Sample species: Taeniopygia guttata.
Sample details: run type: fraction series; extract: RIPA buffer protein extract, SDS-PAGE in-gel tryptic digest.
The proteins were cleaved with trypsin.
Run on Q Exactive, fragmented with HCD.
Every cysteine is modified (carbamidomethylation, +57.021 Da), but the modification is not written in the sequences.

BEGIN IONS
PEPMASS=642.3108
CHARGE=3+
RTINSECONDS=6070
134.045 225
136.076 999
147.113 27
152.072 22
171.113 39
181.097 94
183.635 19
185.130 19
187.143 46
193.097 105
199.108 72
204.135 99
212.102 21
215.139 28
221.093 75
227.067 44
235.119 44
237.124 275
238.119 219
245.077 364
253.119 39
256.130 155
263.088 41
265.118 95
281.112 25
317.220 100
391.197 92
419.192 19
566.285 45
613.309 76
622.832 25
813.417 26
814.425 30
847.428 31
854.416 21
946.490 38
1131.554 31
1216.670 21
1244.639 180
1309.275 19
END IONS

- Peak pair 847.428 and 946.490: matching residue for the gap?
  The interval measures 99.062 and matches valine (V), residue mass 99.068.

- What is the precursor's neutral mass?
  M = (m/z − 1.00728) × 3 = 1923.911 Da.

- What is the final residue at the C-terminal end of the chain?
  Aspartate, D.

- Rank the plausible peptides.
  TLFHNPHVNALPTGYED
Match confidence: confident
Also possible: none

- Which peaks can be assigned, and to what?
  134.05 is y1 | 136.08 is immonium Y | 171.11 is internal-PT-CO | 181.10 is internal-PT-H2O | 185.13 is internal-AL | 187.14 is a2 | 193.10 is internal-GY-CO | 199.11 is internal-PT | 212.10 is internal-NP | 215.14 is b2 | 221.09 is internal-GY | 235.12 is internal-PH | 238.12 is internal-PTG-H2O | 245.08 is y2-H2O | 256.13 is internal-PTG | 263.09 is y2 | 419.19 is internal-PTGY | 566.29 is b10²⁺ | 613.31 is b5 | 622.83 is b11²⁺ | 847.43 is b7 | 946.49 is b8

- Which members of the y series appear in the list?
  y1 and y2.